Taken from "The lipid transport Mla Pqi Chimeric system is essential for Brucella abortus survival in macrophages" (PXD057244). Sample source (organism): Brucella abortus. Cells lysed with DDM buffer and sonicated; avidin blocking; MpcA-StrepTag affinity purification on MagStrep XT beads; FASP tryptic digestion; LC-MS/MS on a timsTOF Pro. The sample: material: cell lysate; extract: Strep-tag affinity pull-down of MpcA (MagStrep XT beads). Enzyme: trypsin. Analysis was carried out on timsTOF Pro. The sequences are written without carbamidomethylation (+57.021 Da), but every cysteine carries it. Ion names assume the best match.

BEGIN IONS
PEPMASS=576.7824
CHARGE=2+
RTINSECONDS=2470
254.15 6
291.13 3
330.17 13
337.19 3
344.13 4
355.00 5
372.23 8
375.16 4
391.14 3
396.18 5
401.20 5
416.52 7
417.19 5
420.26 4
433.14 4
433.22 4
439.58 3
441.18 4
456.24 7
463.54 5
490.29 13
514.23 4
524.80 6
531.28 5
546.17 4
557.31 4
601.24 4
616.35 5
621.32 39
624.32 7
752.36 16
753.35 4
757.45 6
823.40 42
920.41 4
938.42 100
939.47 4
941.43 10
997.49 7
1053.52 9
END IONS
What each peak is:
- 938.42: y8
- 823.40: y7
- 621.32: y5
- 752.36: y6
- 490.29: y4
- 330.17: b3
- 401.20: b4
- 514.23: b5-H2O
- 920.41: y8-H2O
Sequence: TIDAMMAMIR - very high, 99%
PTMs: none
Molecular formula: C47H85N13O14S3
Theoretical neutral mass: 1151.5501 Da
Bonds covered: 5 of 9
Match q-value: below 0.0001
Organism: Brucella abortus
Order not shown by the fragments: T1-I2, A7-R10